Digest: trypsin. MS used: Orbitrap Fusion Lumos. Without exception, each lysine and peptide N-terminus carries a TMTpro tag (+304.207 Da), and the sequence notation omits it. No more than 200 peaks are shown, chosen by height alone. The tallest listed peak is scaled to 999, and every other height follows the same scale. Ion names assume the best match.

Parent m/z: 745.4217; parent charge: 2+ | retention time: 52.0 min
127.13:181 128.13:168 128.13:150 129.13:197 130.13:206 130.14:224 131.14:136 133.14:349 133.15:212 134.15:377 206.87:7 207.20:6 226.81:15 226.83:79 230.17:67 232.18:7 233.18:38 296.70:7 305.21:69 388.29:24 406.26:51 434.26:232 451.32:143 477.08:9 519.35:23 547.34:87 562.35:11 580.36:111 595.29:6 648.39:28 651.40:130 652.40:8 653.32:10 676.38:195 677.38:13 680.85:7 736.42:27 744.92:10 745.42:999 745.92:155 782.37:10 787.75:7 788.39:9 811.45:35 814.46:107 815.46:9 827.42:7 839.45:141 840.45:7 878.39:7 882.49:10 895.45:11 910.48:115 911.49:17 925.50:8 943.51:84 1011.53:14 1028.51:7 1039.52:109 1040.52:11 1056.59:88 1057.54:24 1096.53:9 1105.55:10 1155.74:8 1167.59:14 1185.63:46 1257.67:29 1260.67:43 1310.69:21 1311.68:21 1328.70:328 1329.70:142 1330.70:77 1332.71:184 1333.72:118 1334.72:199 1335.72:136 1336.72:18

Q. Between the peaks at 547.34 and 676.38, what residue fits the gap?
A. The gap amounts to 129.04; the matching residue is glutamate (E) at residue mass 129.04.

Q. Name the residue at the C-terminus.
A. Lysine, written K.

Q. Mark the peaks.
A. y1 = 451.32 | y2 = 580.36 | y3 = 651.40 | y4 = 814.46 | y5 = 943.51 | y6 = 1056.59 | b1 = 434.26 | b2 = 547.34 | b3 = 676.38 | b4 = 839.45 | b5 = 910.48 | b6 = 1039.52 | y2-18 = 562.35 | y5-18 = 925.50 | a1 = 406.26 | a2 = 519.35 | a3 = 648.39 | a4 = 811.45 | a5 = 882.49 | a6 = 1011.53 | precursor-18^2+ = 736.42 | precursor^2+ = 745.42 | tag ion = 305.21 | reporter ion = 127.13 | reporter ion = 128.13 | reporter ion = 128.13 | reporter ion = 129.13 | reporter ion = 130.13 | reporter ion = 130.14 | reporter ion = 131.14 | reporter ion = 133.14 | reporter ion = 133.15 | reporter ion = 134.15 | y3 isotope = 652.40 | b3 isotope = 677.38 | precursor^2+ isotope = 745.92 | y4 isotope = 815.46 | b4 isotope = 840.45 | b5 isotope = 911.49 | b6 isotope = 1040.52

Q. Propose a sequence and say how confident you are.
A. EIEYAEK
P(correct): 0.99
Lower-ranked matches: nothing close

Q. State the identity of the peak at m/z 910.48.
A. The ion observed at m/z 910.48 is b5. It represents the first 5 residues (EIEYA), charge 1+.